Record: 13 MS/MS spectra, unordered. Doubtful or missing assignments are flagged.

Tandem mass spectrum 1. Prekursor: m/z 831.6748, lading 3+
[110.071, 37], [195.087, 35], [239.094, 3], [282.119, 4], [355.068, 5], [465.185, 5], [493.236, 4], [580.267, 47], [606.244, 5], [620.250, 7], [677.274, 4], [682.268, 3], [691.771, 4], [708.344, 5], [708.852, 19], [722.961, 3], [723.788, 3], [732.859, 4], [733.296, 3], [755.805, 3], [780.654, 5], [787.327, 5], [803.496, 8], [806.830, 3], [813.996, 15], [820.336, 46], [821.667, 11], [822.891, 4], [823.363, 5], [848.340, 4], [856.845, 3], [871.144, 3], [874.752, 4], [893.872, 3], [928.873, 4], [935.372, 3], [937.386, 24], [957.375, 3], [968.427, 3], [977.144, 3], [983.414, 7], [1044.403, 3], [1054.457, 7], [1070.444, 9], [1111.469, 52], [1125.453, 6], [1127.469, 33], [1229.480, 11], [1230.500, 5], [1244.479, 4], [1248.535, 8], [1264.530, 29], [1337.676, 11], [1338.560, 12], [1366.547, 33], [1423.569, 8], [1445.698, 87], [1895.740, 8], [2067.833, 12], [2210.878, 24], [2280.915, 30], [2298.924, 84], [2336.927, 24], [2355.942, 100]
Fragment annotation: y5 = 493.236, y6 = 580.267, y10 = 983.414, y11 = 1070.444, y12 = 1127.469, y13 = 1264.530, y16++ = 806.830, y18++ = 893.872, y19++ = 937.386, y21 = 2067.833, y24 = 2298.924, y25 = 2355.942, b2 = 195.087, b3 = 282.119, b7 = 620.250, b11 = 1044.403, b13 = 1229.480, b14 = 1366.547, b15 = 1423.569, b16++ = 755.805, b20++ = 957.375, y19-NH3++ = 928.873, y24-H2O = 2280.915, b6-H2O = 465.185, b13-H2O++ = 606.244, b20-H2O = 1895.740, a14 = 1338.560, imm. H = 110.071
Leading candidate: HGSGSGHSSSYGQHGSGSGW(ox)SSSSGR
Confidence: 30%
Next best: other (70%)

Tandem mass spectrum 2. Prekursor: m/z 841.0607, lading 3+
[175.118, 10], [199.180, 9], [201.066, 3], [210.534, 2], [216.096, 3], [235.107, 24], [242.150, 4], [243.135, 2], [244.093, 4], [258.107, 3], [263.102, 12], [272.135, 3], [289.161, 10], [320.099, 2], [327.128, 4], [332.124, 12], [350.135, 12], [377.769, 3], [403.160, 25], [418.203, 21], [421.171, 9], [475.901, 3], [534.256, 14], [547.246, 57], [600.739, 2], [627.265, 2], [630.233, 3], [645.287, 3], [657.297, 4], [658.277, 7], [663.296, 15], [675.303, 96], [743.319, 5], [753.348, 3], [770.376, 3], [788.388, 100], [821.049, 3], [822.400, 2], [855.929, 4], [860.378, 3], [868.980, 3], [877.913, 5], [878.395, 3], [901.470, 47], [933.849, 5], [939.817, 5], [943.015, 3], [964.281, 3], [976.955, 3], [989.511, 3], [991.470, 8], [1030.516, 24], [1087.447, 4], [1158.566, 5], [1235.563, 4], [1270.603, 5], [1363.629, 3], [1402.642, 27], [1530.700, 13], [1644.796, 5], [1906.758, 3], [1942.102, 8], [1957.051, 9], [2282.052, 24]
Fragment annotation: y1 = 175.118, y2 = 289.161, y3 = 418.203, y4 = 547.246, y5 = 675.303, y6 = 788.388, y7 = 901.470, y8 = 1030.516, y9 = 1158.566, y11 = 1402.642, y12 = 1530.700, y13++ = 822.400, b2 = 263.102, b3 = 350.135, b4 = 421.171, b5 = 534.256, b6 = 663.296, b8 = 878.395, b9 = 991.470, y2-NH3 = 272.135, y5-H2O = 657.297, y5-NH3 = 658.277, y6-H2O = 770.376, y14-NH3++ = 877.913, b3-H2O = 332.124, b4-H2O = 403.160, b6-H2O = 645.287, b8-H2O = 860.378, a2 = 235.107, int SQ = 216.096, int QL = 242.150, int LE = 243.135, int QD = 244.093, int T(fo)Q = 258.107
Leading candidate: DFSALESQLQDT(fo)QELLQEENR
Confidence: 90%

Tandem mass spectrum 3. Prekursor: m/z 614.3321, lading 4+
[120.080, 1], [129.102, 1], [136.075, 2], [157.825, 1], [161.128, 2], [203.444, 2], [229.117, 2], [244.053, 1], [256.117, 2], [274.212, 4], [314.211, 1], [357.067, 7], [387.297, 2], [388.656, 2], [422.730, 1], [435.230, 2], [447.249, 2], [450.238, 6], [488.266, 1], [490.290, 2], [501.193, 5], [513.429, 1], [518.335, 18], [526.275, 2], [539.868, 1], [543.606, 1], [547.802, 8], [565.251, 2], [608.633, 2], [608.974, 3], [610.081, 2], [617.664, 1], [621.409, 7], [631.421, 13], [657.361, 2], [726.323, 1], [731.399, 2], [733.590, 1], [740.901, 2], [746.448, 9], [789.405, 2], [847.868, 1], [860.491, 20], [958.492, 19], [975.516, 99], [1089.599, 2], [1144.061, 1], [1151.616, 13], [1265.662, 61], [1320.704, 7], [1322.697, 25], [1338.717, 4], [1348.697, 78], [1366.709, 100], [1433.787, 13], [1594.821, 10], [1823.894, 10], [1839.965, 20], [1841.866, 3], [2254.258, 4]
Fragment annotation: -
Leading candidate: no peptide assigned

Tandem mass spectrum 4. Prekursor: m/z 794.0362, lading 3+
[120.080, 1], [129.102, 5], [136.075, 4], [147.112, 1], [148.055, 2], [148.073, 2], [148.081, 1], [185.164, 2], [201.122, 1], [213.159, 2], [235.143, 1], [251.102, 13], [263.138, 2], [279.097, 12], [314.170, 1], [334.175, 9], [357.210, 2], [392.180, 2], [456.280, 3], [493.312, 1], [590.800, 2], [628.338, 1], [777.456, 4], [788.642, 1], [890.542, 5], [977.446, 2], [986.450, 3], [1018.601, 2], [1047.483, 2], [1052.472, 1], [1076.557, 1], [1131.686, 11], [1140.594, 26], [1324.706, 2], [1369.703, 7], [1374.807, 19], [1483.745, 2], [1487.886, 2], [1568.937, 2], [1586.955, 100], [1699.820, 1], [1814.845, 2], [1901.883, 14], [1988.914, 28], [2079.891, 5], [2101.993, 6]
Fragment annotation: y1 = 147.112, y12 = 1369.703, y13 = 1483.745, y15 = 1699.820, y16 = 1814.845, y17 = 1901.883, y18 = 1988.914, y19 = 2101.993, b2 = 279.097, b3 = 392.180, y1-H2O = 129.102, y18-NH3++ = 986.450, a2 = 251.102, imm. F = 120.080, imm. Y = 136.075
Leading candidate: DYLSSDTDNPT(fo)ASHLFAEQLK
Confidence: 20%
Next best: DYLSSDTDNPTAS(fo)HLFAEQLK (15%); other (65%)
Positional isomers that this scan does not fully resolve.

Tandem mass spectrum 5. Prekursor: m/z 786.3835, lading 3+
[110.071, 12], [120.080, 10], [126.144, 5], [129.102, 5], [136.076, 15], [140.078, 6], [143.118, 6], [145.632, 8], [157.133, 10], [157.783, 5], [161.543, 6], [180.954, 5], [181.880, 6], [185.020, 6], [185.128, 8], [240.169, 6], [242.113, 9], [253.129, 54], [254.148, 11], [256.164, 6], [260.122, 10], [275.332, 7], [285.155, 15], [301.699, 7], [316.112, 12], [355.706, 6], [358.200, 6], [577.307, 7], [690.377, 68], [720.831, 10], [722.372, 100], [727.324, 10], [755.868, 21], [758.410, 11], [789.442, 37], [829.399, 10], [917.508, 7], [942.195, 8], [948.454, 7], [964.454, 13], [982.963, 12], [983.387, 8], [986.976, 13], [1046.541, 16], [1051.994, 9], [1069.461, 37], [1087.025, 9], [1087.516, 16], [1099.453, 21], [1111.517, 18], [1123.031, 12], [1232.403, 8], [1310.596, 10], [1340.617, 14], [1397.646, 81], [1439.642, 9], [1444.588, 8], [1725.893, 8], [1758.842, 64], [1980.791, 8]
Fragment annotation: y12 = 1340.617, y13 = 1397.646, y14++ = 755.868, y15++ = 829.399, y16 = 1758.842, y18++ = 986.976, y20++ = 1087.025, b2 = 185.128, b3 = 256.164, y1-H2O = 129.102, y10-NH3 = 1111.517, a2 = 157.133, int AED = 316.112, imm. H = 110.071, imm. F = 120.080
Leading candidate: LAAEDVTFIGPDTH(cam)AIQAMGDK
Confidence: 20%
Next best: LAAEDVTFIGPDTHAIQAM(cam)GDK (15%); other (65%)
Positional isomers that this scan does not fully resolve.

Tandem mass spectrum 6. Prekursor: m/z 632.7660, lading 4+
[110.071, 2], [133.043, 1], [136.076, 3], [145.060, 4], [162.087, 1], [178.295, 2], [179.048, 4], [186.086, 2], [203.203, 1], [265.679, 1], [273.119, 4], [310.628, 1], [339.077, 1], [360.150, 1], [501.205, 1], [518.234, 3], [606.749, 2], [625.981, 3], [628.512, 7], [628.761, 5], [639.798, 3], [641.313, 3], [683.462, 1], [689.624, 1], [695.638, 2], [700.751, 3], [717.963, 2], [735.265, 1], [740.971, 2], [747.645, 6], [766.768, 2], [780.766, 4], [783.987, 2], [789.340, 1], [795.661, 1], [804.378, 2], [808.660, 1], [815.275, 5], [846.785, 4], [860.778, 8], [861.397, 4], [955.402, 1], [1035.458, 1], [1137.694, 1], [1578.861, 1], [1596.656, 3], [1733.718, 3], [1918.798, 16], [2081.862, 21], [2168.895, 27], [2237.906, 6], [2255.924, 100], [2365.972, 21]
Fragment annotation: y6 = 641.313, y7 = 804.378, y8 = 861.397, y10 = 1035.458, y10++ = 518.234, y16 = 1596.656, y17 = 1733.718, y19 = 1918.798, y20 = 2081.862, y21 = 2168.895, y22 = 2255.924, b2 = 145.060, b3 = 273.119, b4 = 360.150, y22-H2O = 2237.906, y23-H2O = 2365.972, precursor-NH3++++ = 628.512, int GQ = 186.086, imm. H = 110.071, imm. Y = 136.076, precursor-NH3++++ isotope = 628.761
Leading candidate: SGQSSYGQHS(fo)SGSSQSSGYGQHGSR
Confidence: 10%
Next best: SGQSSYGQHSS(fo)GSSQSSGYGQHGSR (10%); SGQSSYGQHSSGS(fo)SQSSGYGQHGSR (10%); SGQSSYGQHSSGSS(fo)QSSGYGQHGSR (10%); other (60%)
Positional isomers that this scan does not fully resolve.

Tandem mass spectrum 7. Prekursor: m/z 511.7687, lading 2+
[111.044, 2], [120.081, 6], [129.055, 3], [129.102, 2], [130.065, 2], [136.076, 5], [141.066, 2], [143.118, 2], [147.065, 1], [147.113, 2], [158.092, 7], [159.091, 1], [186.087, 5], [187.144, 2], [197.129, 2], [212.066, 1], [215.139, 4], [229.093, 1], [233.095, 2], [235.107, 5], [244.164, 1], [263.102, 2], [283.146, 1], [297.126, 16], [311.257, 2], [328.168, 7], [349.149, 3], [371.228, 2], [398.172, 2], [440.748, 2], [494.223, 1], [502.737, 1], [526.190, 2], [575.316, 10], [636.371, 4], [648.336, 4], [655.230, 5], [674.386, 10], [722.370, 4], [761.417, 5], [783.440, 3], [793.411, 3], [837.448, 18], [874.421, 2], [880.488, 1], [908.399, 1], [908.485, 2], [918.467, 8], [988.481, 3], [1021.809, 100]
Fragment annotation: y1 = 147.113, y4 = 575.316, y5 = 674.386, y6 = 837.448, y7 = 908.485, b2 = 186.087, b3 = 349.149, y1-H2O = 129.102, y3-H2O = 371.228, a2 = 158.092, imm. Y = 136.076, imm. W = 159.091
Leading candidate: NAYVWT(fo)LK
Confidence: 85%
Next best: other (15%)

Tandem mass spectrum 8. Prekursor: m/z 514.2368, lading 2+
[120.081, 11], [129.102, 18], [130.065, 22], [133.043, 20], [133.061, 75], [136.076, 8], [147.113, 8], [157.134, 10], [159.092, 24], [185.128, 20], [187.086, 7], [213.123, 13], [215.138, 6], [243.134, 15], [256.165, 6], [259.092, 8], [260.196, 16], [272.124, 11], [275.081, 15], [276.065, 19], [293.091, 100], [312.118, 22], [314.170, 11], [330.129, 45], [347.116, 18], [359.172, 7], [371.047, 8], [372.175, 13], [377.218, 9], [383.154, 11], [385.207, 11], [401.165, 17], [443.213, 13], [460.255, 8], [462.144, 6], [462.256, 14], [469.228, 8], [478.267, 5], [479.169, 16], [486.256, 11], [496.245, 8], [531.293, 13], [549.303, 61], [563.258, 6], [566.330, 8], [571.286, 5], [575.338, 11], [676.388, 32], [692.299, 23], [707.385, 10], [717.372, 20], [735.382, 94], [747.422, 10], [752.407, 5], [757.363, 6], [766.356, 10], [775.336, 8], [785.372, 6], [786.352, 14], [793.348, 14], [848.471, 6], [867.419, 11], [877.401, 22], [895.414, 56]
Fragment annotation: y1 = 133.061, y2 = 293.091, y3 = 479.169, b3 = 377.218, b4 = 478.267, b5 = 549.303, b6 = 735.382, b7 = 895.414, y2-H2O = 275.081, y2-NH3 = 276.065, y3-NH3 = 462.144, b2-NH3 = 213.123, b4-H2O = 460.255, b5-H2O = 531.293, b6-H2O = 717.372, b7-H2O = 877.401, a6 = 707.385, a7 = 867.419, int WC(cam) = 347.116, int TAW = 359.172, imm. F = 120.081, imm. C(cam) = 133.043, imm. W = 159.092
Leading candidate: KTFTAWC(cam)N
Confidence: 99%

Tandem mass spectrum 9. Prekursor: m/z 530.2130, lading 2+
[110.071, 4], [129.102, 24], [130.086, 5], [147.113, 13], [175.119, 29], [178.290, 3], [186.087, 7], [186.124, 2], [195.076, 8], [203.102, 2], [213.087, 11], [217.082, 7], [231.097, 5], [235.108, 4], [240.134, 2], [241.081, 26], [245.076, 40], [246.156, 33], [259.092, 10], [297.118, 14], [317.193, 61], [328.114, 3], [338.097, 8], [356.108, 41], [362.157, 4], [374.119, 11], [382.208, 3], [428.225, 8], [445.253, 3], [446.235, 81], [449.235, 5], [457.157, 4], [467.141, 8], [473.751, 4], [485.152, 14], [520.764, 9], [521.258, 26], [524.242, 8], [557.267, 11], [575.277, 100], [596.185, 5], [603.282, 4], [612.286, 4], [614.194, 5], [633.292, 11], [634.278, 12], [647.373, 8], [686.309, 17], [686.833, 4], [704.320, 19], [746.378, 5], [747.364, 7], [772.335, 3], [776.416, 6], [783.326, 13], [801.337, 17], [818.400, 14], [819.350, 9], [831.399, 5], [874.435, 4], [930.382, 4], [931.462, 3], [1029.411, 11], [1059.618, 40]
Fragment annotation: y1 = 175.119, y2 = 246.156, y3 = 317.193, y4 = 446.235, y5 = 575.277, y6 = 704.320, y7 = 801.337, y8 = 930.382, b2 = 259.092, b3 = 356.108, b4 = 485.152, b5 = 614.194, y4-H2O = 428.225, y5-H2O = 557.267, y6-H2O = 686.309, y7-H2O = 783.326, b2-H2O = 241.081, b3-H2O = 338.097, b4-H2O = 467.141, b5-H2O = 596.185, a2 = 231.097, a3 = 328.114, a4 = 457.157
Leading candidate: EED(-h2o)EEEAAR
Confidence: 75%
Next best: EEDE(-h2o)EEAAR (10%)
Positional isomers that this scan does not fully resolve.

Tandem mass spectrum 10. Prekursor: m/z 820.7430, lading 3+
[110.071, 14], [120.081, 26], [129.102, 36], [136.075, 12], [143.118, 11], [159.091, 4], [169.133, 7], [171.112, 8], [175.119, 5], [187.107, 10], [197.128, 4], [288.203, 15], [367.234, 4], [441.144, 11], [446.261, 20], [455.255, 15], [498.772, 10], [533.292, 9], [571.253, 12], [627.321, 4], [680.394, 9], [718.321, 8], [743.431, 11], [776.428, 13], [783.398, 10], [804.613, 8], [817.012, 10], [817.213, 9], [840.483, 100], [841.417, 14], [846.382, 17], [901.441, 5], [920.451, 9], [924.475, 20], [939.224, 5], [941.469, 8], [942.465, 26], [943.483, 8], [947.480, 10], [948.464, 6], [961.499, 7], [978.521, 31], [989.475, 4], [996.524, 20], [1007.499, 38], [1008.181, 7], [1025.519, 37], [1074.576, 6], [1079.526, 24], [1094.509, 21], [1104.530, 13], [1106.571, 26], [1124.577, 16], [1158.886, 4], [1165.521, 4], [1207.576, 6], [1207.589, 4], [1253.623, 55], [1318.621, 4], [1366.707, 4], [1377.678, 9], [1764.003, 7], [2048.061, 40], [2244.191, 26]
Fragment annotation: y4 = 446.261, y5 = 533.292, y7 = 743.431, y8 = 840.483, y10 = 1094.509, y11 = 1207.589, b7 = 680.394, b9 = 924.475, b10 = 1025.519, b11 = 1124.577, b12 = 1253.623, b13 = 1366.707, y1-H2O = 129.102, y9-H2O = 989.475, y9-H3PO4++ = 455.255, y10-H3PO4 = 996.524, y10-H3PO4++ = 498.772, y12-H2O = 1318.621, y20-NH3++ = 1079.526, b11-H2O = 1106.571, a2 = 171.112
Leading candidate: TPSPLALEDTVELSS(ph)PPLSPTTK
Confidence: 95%

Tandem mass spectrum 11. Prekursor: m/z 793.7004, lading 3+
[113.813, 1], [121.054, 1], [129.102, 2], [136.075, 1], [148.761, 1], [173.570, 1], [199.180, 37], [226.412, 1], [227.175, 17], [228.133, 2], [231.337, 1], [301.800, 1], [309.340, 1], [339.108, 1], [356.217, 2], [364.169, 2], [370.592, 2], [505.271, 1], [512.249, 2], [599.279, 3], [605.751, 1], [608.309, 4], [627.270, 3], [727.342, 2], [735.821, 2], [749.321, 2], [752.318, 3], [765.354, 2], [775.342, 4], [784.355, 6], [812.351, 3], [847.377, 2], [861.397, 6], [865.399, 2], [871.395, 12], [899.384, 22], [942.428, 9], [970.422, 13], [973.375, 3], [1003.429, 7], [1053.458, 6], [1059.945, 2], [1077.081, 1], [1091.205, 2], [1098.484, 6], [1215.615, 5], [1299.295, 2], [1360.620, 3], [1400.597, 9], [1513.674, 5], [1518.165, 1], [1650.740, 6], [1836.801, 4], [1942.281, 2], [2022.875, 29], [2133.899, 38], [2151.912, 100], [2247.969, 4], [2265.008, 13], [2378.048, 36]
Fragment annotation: y4 = 512.249, y5 = 599.279, y6 = 727.342, y6++ = 364.169, y7 = 784.355, y8 = 871.395, b2 = 227.175, a2 = 199.180, imm. Y = 136.075
Leading candidate: LLDGENIHSSSQHSSGQSYSSR via the M+3 peak
Confidence: 90%

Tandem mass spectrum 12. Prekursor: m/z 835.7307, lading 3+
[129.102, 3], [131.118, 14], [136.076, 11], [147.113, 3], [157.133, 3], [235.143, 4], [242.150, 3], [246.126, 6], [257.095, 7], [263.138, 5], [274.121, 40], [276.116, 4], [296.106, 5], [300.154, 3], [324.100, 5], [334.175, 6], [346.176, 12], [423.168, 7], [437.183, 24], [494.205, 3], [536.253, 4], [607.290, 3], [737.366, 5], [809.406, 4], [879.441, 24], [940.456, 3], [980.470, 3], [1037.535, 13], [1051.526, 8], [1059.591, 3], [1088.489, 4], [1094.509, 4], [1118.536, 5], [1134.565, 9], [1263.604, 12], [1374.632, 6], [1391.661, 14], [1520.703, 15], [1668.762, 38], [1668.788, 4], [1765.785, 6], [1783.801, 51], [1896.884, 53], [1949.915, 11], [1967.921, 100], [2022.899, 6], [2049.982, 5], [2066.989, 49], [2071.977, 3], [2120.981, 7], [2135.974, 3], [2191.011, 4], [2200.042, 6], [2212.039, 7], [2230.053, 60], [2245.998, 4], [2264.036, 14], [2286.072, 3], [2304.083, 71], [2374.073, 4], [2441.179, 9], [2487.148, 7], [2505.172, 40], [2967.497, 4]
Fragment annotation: -
Leading candidate: unidentified

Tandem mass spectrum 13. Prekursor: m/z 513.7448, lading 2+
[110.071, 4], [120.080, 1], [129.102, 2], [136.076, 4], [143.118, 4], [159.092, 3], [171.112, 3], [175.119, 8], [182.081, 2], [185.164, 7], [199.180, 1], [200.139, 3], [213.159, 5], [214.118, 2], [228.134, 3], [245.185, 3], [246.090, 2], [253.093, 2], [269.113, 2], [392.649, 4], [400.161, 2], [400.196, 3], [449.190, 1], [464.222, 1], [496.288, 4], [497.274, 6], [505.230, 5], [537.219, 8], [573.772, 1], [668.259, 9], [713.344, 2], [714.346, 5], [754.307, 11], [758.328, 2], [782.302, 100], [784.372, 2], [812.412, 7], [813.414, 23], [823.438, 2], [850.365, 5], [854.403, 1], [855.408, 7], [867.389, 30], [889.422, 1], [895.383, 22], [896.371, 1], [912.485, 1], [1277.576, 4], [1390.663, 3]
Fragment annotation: y2 = 245.185, y7 = 889.422, b2 = 253.093, b3 = 400.161, b4 = 537.219, b4++ = 269.113, b5 = 668.259, b6 = 782.302, b7 = 895.383, a6 = 754.307, a7 = 867.389, precursor-NH3++ = 505.230, int NI-CO = 200.139, int NI = 228.134, int MN = 246.090, imm. H = 110.071, imm. F = 120.080
Leading candidate: HDFHMNIL
Confidence: 99%

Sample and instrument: Species of origin: Mus musculus. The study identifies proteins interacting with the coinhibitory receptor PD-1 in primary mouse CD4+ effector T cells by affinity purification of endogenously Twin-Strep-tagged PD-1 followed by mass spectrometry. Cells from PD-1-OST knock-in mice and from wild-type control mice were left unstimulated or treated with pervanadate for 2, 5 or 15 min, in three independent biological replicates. Proteins were proteolysed with trypsin. Instrument = Orbitrap Fusion Lumos. The software merged each recognised isotope cluster into one peak at charge 1.